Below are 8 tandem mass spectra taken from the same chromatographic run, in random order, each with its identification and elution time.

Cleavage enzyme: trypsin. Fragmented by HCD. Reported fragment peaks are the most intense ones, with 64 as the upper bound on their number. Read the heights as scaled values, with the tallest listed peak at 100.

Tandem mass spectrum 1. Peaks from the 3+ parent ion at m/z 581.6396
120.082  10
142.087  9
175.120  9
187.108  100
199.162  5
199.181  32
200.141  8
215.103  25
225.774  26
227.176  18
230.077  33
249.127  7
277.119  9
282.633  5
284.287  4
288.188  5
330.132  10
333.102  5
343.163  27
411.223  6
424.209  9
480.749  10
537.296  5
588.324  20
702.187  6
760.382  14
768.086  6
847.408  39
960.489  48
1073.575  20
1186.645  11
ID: DVDNILILSGDHLYR (99%)
Fragment ions:
175.120 y1
187.108 a2
199.181 int. IL-CO
215.103 b2
227.176 int. IL
230.077 int. DN
330.132 b3
343.163 int. DNI
424.209 y7²⁺
480.749 y8²⁺
537.296 y9²⁺
588.324 y4
760.382 y6
847.408 y7
960.489 y8
1073.575 y9
1186.645 y10
Retention time: 54.7 min

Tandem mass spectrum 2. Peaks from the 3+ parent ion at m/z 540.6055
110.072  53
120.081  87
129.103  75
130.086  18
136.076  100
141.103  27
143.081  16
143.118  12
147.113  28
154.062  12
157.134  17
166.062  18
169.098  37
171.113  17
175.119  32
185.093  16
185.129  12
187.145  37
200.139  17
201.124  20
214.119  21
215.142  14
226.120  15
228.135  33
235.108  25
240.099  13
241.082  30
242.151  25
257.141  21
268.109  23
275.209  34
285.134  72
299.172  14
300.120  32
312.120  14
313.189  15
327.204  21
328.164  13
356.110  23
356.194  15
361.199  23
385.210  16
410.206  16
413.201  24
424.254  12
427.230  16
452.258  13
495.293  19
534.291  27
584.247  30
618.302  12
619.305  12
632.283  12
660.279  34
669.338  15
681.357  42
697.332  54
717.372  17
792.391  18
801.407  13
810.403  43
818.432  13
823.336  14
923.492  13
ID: FHPSDIIEFGSDKK (99%)
Fragment ions:
110.072 imm. H
120.081 imm. F
129.103 y1-H2O
130.086 y1-NH3
147.113 y1
257.141 a2
275.209 y2
285.134 b2
300.120 int. PSD
413.201 int. PSDI
534.291 y5
584.247 b5
669.338 a6
681.357 y6
697.332 b6
923.492 y8
Retention time: 35.6 min

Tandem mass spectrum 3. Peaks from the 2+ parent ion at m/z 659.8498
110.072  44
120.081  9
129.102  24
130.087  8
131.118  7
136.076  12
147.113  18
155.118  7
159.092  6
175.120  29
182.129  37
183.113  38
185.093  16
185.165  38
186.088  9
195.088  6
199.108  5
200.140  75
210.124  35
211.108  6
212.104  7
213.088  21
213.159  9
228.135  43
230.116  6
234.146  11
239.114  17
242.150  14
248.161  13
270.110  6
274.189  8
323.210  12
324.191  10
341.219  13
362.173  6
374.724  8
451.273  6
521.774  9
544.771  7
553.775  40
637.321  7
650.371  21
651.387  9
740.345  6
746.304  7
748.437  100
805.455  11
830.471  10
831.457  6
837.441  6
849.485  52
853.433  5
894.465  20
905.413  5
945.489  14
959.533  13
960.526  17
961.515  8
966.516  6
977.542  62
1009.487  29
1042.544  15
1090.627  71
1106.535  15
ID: VLPDGSLM[Oxidation]EITK (99%)
Fragment ions:
129.102 y1-H2O
130.087 y1-NH3
147.113 y1
185.165 a2
213.159 b2
248.161 y2
521.774 y10-CH4SO²⁺
544.771 y10-H2O²⁺
553.775 y10²⁺
637.321 y5
837.441 y7
894.465 y8
945.489 y9-CH4SO
1009.487 y9
1042.544 y10-CH4SO
1106.535 y10
Apparently also in the isolation window: QVIQTPTYIVR, charge 2, m/z 659.38; its peaks: y1 175.120, b2 228.135, y2 274.189, b3 341.219, y5 651.387, y6 748.437, y7 849.485, y8 977.542, y9 1090.627
Retention time: 38.8 min

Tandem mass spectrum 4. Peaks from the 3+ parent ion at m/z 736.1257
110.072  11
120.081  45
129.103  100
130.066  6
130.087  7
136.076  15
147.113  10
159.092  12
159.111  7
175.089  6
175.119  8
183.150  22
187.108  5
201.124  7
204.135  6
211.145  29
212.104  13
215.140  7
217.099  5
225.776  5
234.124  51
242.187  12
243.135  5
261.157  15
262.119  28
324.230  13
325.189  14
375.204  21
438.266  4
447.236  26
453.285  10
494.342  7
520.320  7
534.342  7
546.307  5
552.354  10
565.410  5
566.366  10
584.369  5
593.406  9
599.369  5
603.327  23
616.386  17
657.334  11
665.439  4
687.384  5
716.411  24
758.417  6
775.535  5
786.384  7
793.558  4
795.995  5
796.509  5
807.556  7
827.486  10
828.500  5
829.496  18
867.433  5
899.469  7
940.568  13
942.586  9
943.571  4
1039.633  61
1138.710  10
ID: NFLKLPNIKVPLILGVWGGK (90%)
Fragment ions:
120.081 imm. F
129.103 y1-H2O
130.087 y1-NH3
147.113 y1
159.092 imm. W
183.150 int. LP-CO
187.108 y2-NH3
204.135 y2
211.145 int. LP
212.104 int. PN
234.124 a2
242.187 int. LK
261.157 y3
262.119 b2
324.230 int. PLI
325.189 int. LPN
375.204 b3
447.236 y4
453.285 int. KLPN
520.320 y10²⁺
546.307 y5
552.354 int. PNIKV
584.369 b10²⁺
593.406 int. PLILGV
603.327 y6
616.386 b5
716.411 y7
795.995 y15²⁺
827.486 b7
829.496 y8
940.568 b8
942.586 y9
1039.633 y10
1138.710 y11
Retention time: 66.6 min

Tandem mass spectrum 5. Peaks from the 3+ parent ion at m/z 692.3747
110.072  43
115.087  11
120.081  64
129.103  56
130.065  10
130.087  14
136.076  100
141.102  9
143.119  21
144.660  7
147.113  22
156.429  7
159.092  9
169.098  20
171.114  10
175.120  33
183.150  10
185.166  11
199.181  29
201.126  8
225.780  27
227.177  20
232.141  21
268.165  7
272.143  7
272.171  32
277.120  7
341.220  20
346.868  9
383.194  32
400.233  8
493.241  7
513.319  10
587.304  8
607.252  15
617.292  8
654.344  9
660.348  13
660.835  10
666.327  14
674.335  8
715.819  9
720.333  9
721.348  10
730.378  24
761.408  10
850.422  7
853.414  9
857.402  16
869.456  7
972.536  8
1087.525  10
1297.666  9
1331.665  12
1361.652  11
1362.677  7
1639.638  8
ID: LLEFIKPTYIHIMEDGR (99%)
Fragment ions:
110.072 imm. H
120.081 imm. F
136.076 imm. Y
175.120 y1
199.181 a2
227.177 b2
232.141 y2
277.120 int. EF
607.252 y5
666.327 y11²⁺
720.333 y6
730.378 y12²⁺
857.402 y7
Retention time: 53.2 min

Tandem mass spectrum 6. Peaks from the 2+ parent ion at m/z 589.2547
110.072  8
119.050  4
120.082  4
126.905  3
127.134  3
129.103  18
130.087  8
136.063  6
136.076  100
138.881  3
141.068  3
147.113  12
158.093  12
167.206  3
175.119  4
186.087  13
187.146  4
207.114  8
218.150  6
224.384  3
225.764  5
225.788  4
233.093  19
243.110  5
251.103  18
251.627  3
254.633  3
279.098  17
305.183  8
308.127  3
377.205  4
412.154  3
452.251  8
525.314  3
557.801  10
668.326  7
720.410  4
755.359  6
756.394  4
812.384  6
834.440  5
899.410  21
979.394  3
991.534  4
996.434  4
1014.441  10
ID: YDSGSSEFSAK (99%)
Fragment ions:
120.082 imm. F
129.103 y1-H2O
130.087 y1-NH3
136.076 imm. Y
147.113 y1
218.150 y2
251.103 a2
279.098 b2
305.183 y3
452.251 y4
668.326 y6
755.359 y7
812.384 y8
899.410 y9
996.434 y10-H2O
1014.441 y10
Retention time: 19.9 min

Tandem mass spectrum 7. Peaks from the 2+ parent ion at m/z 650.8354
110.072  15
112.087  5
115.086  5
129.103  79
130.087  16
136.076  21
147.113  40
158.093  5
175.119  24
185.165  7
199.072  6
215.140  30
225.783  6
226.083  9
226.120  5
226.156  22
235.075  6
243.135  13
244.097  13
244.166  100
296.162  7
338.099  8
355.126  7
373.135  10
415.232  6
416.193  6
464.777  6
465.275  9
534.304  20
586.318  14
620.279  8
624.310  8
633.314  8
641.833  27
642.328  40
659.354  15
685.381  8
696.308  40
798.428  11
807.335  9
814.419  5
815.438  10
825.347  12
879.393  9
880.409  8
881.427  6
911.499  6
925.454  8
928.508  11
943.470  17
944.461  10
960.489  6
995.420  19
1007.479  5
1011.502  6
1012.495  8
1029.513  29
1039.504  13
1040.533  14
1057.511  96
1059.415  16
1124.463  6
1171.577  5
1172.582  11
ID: ENEIRPFGNPK (99%)
Fragment ions:
112.087 imm. R-NH3
129.103 y1-H2O
130.087 y1-NH3
147.113 y1
215.140 int. EI-CO
226.083 b2-H2O
226.156 y2-H2O
243.135 int. EI
244.097 b2
244.166 y2
355.126 b3-H2O
373.135 b3
415.232 y4
416.193 int. PFGN
464.777 y8²⁺
586.318 y10²⁺
624.310 b5-H2O
641.833 p-H2O²⁺
642.328 b5
659.354 y6
798.428 y7-NH3
911.499 y8-NH3
925.454 b8-H2O
943.470 b8
1029.513 a9
1039.504 b9-H2O
1057.511 b9
Retention time: 21.3 min

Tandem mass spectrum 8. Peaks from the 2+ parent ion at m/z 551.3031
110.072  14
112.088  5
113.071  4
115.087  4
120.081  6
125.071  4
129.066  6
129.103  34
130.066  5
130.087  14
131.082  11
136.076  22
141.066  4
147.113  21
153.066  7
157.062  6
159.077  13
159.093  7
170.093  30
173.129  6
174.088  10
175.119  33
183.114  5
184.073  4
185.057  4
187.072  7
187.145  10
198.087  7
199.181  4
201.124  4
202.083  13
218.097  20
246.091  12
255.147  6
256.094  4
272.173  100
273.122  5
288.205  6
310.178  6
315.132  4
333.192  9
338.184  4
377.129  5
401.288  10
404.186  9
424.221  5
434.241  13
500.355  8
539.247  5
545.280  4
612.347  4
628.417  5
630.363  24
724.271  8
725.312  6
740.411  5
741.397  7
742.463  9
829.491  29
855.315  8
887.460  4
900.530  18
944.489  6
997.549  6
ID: NSASNQVLLR (99%)
Fragment ions:
112.088 imm. R-NH3
174.088 a2
175.119 y1
184.073 b2-H2O
185.057 b2-NH3
202.083 b2
256.094 b3-NH3
273.122 b3
288.205 y2
401.288 y3
500.355 y4
628.417 y5
742.463 y6
829.491 y7
900.530 y8
Apparently also in the isolation window: ASGEQPVTWK, charge 2, m/z 551.78; its peaks: y1 147.113, b2 159.077, y2 333.192, y3 434.241, y5 630.363, y7 887.460, y8 944.489
Retention time: 22.3 min